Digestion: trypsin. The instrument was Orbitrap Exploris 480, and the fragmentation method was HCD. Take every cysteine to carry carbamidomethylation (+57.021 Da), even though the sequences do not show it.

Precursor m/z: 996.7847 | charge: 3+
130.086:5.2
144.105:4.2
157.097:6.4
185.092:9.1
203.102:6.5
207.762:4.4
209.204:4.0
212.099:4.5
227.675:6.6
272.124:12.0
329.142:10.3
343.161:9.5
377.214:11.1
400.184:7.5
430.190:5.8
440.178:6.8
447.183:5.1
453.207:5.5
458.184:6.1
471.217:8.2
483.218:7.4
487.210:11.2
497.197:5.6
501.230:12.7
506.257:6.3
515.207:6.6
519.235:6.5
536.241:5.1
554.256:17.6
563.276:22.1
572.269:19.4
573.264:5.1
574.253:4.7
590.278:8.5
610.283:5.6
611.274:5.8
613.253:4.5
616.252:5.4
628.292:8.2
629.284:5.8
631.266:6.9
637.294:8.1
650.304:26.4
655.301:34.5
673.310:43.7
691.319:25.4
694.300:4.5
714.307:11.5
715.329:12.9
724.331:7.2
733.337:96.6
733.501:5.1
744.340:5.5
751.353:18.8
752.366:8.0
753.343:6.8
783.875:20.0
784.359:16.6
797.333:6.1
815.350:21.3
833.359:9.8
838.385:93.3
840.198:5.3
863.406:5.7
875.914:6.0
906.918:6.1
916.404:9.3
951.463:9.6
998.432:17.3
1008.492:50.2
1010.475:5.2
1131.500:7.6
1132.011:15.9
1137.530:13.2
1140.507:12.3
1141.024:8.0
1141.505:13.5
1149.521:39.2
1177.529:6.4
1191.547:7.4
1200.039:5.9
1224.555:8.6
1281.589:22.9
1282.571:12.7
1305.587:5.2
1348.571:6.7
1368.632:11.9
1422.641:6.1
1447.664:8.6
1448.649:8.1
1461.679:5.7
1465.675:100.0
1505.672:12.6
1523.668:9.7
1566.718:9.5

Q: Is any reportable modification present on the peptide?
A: No.

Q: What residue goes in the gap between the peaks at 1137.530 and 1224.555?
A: Measured gap 87.025 versus residue mass 87.032: a match to serine (S).

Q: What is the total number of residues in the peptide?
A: Residue count: 33.

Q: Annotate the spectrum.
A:
m/z 377.214: y3
m/z 506.257: y4
m/z 563.276: y5
m/z 650.304: y6
m/z 751.353: y7
m/z 838.385: y8
m/z 951.463: y9
m/z 1008.492: y10
m/z 1137.530: y11
m/z 1224.555: y12
m/z 1281.589: y13
m/z 1368.632: y14
m/z 1465.675: y15
m/z 733.337: y15 2+
m/z 1566.718: y16
m/z 783.875: y16 2+
m/z 1149.521: y25 2+
m/z 1200.039: y26 2+
m/z 203.102: b2
m/z 519.235: b6
m/z 590.278: b7
m/z 691.319: b8
m/z 1177.529: b14
m/z 1422.641: b17
m/z 1523.668: b18
m/z 1447.664: y15-H2O
m/z 1448.649: y15-NH3
m/z 724.331: y15-H2O 2+
m/z 1140.507: y25-H2O 2+
m/z 1141.024: y25-NH3 2+
m/z 1191.547: y26-NH3 2+
m/z 1305.587: y29-H2O 2+
m/z 185.092: b2-H2O
m/z 272.124: b3-H2O
m/z 343.161: b4-H2O
m/z 400.184: b5-H2O
m/z 501.230: b6-H2O
m/z 572.269: b7-H2O
m/z 673.310: b8-H2O
m/z 1505.672: b18-H2O
m/z 329.142: internal PSGS
m/z 458.184: internal PSGSE
m/z 487.210: internal PSSSGA
m/z 515.207: internal PSGSEG

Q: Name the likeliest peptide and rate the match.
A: TTSAGTATPSSSGASGTTPSGSEGISTSGETTR
Confidence in the match: 99%

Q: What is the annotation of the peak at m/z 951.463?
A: At m/z 951.463 the ion is y9, which denotes the last 9 residues (ISTSGETTR), charge 1+.

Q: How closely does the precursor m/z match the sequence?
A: Against the calculated m/z of 996.7886, the error is -3.9 ppm.